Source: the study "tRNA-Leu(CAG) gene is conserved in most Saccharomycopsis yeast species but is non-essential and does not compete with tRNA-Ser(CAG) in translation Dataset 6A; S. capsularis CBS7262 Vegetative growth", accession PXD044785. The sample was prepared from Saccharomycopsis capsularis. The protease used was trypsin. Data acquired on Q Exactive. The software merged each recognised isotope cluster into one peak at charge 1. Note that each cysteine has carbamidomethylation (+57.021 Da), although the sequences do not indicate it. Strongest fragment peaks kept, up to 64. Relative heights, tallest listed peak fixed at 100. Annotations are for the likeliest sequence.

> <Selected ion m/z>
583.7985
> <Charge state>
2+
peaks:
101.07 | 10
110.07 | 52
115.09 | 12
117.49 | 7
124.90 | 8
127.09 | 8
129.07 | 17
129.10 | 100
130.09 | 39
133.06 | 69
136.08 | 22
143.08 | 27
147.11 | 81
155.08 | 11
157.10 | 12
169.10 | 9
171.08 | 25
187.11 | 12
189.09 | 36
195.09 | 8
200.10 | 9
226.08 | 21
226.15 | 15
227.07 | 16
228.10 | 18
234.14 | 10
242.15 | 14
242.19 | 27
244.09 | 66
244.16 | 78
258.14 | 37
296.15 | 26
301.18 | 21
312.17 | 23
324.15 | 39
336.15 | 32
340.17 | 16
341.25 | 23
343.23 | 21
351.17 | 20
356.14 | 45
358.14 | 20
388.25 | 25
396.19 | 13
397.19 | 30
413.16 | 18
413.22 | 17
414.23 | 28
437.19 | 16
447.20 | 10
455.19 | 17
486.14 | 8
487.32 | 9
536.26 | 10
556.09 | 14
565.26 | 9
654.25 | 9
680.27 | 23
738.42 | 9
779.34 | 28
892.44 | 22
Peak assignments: {"147.11": "y1", "388.25": "y3", "487.32": "y4", "738.42": "y6", "244.09": "b2", "358.14": "b3", "680.27": "b6", "779.34": "b7", "892.44": "b8", "129.10": "y1-H2O", "130.09": "y1-NH3", "258.14": "y2-NH3", "226.08": "b2-H2O", "227.07": "b2-NH3", "351.17": "int(NHV)", "437.19": "int(NANH)", "101.07": "imm. Q", "110.07": "imm. H"}
Hits:
  DQNANHVIQK (prob. 0.99)
Chemical formula: C48H79N17O17
Share of listed intensity explained: 40%
Bonds covered: 7 of 9
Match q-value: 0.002
Protein: Pumilio homology domain family member 3 (DASC09_037530, A0AAV5QNS8)
Residues: 613-622